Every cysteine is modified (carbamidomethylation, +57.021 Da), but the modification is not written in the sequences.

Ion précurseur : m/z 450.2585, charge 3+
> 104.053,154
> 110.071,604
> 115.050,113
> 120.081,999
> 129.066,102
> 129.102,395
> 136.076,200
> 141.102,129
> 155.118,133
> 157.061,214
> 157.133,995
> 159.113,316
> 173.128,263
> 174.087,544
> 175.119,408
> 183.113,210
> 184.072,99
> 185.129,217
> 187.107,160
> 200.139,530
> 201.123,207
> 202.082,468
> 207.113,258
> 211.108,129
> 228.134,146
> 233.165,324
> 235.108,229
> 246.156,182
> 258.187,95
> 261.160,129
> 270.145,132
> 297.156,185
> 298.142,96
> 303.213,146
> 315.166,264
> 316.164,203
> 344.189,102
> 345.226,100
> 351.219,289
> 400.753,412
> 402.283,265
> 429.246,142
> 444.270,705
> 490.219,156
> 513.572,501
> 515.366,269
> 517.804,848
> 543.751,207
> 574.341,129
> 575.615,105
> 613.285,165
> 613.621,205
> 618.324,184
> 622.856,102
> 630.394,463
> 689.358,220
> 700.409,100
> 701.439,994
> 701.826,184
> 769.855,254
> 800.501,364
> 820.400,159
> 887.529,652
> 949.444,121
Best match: NSLFSVADIVKR
Chance of being right: 99%
Close rivals: none close
Modifications: none
Elemental formula: C60H101N17O18
Precursor mass error: +1.9 ppm
Intensity explained: 53%
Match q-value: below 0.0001
Precursor neutral mass: 1347.754 Da
Order not fixed by the main ion series: N1-S2
Peaks accounted for: 175.119 -> y1 | 303.213 -> y2 | 402.283 -> y3 | 515.366 -> y4 | 258.187 -> y4²⁺ | 630.394 -> y5 | 351.219 -> y6²⁺ | 800.501 -> y7 | 400.753 -> y7²⁺ | 887.529 -> y8 | 444.270 -> y8²⁺ | 517.804 -> y9²⁺ | 574.341 -> y10²⁺ | 202.082 -> b2 | 315.166 -> b3 | 184.072 -> b2-H2O | 297.156 -> b3-H2O | 298.142 -> b3-NH3 | 174.087 -> a2 | 159.113 -> int. SV-CO | 173.128 -> int. SL-CO | 183.113 -> int. SL-H2O | 187.107 -> int. SV | 201.123 -> int. SL | 207.113 -> int. FS-CO | 233.165 -> int. LF-CO | 235.108 -> int. FS | 261.160 -> int. LF | 120.081 -> imm. F
Likely interfering peptide: ALNLDAIHDTVHEMAKDEAR, charge 5, m/z 450.62; its peaks: 185.129 -> b2 | 246.156 -> y2 | 618.324 -> y5 | 689.358 -> y6 | 820.400 -> y7 | 949.444 -> y8

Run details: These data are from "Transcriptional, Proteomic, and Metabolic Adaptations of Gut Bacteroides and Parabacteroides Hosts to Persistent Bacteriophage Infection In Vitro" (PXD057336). enzyme=trypsin. Fragmentation: HCD; instrument: Orbitrap Exploris 480.